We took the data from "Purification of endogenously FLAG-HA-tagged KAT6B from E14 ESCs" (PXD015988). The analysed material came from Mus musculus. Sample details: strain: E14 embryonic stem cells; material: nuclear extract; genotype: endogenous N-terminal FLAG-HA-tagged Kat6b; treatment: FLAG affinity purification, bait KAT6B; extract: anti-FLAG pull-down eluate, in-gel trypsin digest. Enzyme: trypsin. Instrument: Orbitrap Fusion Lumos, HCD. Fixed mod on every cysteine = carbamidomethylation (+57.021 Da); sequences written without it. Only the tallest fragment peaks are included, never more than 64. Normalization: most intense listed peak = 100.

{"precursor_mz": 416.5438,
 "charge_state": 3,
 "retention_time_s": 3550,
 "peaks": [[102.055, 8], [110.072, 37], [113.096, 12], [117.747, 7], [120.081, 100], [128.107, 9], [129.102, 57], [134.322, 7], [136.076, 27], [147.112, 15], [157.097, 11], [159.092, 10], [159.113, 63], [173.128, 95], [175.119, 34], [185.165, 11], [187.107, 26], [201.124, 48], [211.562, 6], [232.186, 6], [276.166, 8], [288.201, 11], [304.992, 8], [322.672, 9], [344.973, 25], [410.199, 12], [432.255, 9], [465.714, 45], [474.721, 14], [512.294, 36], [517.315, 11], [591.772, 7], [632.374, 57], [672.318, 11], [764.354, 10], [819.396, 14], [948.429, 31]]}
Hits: {"ISVEFCHVTR": 0.99}
Modified residues: only the fixed ones; Formula: C54H86N16O16S; Calculated mass: 1246.6128 Da; Error: -2.6 ppm; Backbone bonds with an ion: 7 of 9; Species: Mus musculus; Measured neutral mass: 1246.610 Da
Fragment matches: 175.12 y1, 276.17 y2, 512.29 y4, 672.32 y5, 819.40 y6, 410.20 y6^2, 948.43 y7, 474.72 y7^2, 201.12 b2, 465.71 y7-18^2, 173.13 a2, 159.11 int. SV-28, 187.11 int. SV, 102.06 imm(E), 110.07 imm(H), 120.08 imm(F)